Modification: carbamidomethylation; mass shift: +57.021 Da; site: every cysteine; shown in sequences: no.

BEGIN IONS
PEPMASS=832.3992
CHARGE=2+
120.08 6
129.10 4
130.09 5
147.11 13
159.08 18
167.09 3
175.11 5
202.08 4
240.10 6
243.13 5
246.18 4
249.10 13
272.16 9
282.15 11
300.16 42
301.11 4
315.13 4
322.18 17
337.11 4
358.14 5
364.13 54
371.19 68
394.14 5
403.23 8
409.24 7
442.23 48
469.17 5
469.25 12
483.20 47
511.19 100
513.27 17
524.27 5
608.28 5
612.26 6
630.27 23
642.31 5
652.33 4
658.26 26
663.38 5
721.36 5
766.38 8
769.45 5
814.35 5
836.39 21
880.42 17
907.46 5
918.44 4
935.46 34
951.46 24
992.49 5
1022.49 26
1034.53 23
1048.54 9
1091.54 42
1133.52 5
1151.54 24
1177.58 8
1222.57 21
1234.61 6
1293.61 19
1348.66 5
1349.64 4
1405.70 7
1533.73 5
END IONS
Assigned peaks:
- 147.11: y_1
- 246.18: y_2
- 409.24: y_3
- 524.27: y_4
- 652.33: y_5
- 766.38: y_6
- 880.42: y_7
- 951.46: y_8
- 1022.49: y_9
- 1151.54: y_10
- 1222.57: y_11
- 1293.61: y_12
- 300.16: b_3
- 371.19: b_4
- 442.23: b_5
- 513.27: b_6
- 642.31: b_7
- 129.10: y_1-H2O
- 130.09: y_1-NH3
- 1133.52: y_10-H2O
- 282.15: b_3-H2O
- 159.08: a_2
- 272.16: a_3
- 358.14: int(NQD)
Rank 1: [+27.9949]-ASLAAAEAANNQDYVK
Estimated confidence: 85%
Alternatives: none in contention
Residues the ladder does not order: A1-L3

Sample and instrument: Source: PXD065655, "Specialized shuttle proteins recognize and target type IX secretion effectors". Derived from Flavobacterium johnsoniae. The digestion used trypsin. Acquisition instrument: Q Exactive Plus. Fragments with a clear isotope pattern were recalculated as singly charged ions.